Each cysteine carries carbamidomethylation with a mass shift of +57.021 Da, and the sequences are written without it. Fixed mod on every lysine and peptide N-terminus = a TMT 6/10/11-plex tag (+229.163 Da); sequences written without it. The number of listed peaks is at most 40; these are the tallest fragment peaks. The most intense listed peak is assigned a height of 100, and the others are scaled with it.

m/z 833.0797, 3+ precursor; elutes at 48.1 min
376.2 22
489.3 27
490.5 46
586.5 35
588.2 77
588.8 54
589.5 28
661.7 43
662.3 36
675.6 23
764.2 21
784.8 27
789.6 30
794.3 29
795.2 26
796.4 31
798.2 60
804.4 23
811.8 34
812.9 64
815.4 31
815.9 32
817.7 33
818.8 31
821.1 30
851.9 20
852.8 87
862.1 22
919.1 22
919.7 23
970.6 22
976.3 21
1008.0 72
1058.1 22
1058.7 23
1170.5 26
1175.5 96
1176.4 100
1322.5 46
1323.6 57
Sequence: ALSSDDGDQGFPGNLGATVQYR
Confidence: 40%
Alternative assignments: another sequence or form 60%
Neutral mass: 2496.217 Da
Fragment annotation: 794.3 [y7]; 588.8 [y11^2+]; 811.8 [y15^2+]; 852.8 [b15^2+]; 661.7 [y12^2+ or b11^2+]; 1175.5 [y11 or b10]; 1322.5 [y12 or b11]

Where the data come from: The sample comes from Escherichia coli. Recorded for this sample: strain: DH5-alpha; material: cell lysate digest; medium: LB broth. The protease used was trypsin. The fragmentation method was CID, and the measurements were made on Orbitrap Fusion. Low-resolution MS/MS; allow 0.5 m/z on fragment masses.